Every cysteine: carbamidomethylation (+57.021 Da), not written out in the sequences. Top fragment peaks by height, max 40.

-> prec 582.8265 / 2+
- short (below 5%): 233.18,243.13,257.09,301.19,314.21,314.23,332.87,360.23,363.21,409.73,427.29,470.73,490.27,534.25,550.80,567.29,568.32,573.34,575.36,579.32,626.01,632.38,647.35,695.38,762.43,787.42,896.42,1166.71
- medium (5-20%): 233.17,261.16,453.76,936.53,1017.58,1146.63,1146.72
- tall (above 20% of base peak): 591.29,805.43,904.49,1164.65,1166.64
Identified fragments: 233.17 (a(2)); 261.16 (b(2)); 314.21 (internal-VK[+86.0368]); 360.23 (b(3)); 591.29 (y(5)); 762.43 (b(6)); 787.42 (y(6)-H2O); 805.43 (y(6)); 904.49 (y(7)); 1017.58 (y(8)); 1164.65 (p)
Assignment: FIVK[+86.0368]GMVER 0.90
Bonds covered: 5 of 8 | Source protein: Sorting nexin-7 (Snx7, Q9CY18) | Location: 100-108 | Species: Mus musculus

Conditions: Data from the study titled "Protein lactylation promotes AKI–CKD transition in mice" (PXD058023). The sample comes from Mus musculus. Sample details: material: kidney. Proteolysis was carried out with trypsin. The measurements were made on timsTOF Pro. Fragments with a clear isotope pattern were recalculated as singly charged ions.